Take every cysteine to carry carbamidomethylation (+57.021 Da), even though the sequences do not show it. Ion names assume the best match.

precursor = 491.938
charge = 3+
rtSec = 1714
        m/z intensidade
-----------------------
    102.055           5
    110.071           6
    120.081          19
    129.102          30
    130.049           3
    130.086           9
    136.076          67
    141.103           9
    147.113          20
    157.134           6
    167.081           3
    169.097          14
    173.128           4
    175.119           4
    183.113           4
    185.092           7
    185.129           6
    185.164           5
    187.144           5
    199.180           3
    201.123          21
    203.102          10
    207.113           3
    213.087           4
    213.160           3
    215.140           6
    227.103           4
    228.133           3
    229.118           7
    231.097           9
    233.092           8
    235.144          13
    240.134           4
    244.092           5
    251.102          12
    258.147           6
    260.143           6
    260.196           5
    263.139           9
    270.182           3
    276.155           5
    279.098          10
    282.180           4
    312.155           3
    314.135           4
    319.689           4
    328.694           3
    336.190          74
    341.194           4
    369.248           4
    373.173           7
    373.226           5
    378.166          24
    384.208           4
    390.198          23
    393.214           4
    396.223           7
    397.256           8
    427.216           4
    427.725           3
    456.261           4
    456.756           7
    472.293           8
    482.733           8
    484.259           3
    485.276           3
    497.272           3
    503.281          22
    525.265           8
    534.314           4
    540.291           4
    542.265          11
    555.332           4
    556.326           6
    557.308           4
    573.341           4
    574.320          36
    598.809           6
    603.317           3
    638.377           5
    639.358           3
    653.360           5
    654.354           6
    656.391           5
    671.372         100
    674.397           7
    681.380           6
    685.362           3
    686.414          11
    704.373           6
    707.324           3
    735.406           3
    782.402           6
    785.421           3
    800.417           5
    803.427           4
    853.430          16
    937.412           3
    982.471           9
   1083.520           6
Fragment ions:
y1 +K: 147.113
y2 +E: 276.155
y3 +N: 390.198
y4 +I: 503.281
y5 +A: 574.320
y6 +P: 671.372
y6++: 336.190
y7 +E: 800.417
b2 +MK: 260.143
b3 +L: 373.226
b4 +V: 472.293
b5 +T: 573.341
b6 +T: 674.397
b7 +E: 803.427
y1-H2O: 129.102
y1-NH3: 130.086
y2-H2O: 258.147
y3-NH3: 373.173
y4-H2O: 485.276
y6-H2O: 653.360
y7-H2O: 782.402
b5-H2O: 555.332
b6-H2O++: 328.694
b7-H2O: 785.421
b7-H2O++: 393.214
internal PA-CO: 141.103
internal AI-CO: 157.134
internal PA: 169.097
internal VT-CO: 173.128
internal VT-H2O: 183.113
internal TT-H2O: 185.092
internal AI: 185.129
internal LV-CO: 185.164
internal VT: 201.123
internal TT: 203.102
internal TE-H2O: 213.087
internal LV: 213.160
internal EP: 227.103
internal IN: 228.133
internal TE: 231.097
internal NE: 244.092
internal PAI: 282.180
internal PAIN: 396.223
internal PAINE: 525.265
imm E: 102.055
Matches: {"MKLVTTEPAINEK": 0.99}
Modified residues: none
Molecular formula: C64H112N16O21S
Monoisotopic mass: 1472.7909 Da
Intensity explained: 57%
Bond coverage: 11 of 12
Precursor neutral mass: 1472.792 Da
Order not fixed by the main ion series: M1-K2

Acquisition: Fragmentation was done with HCD. Sample: chemically synthesised peptides.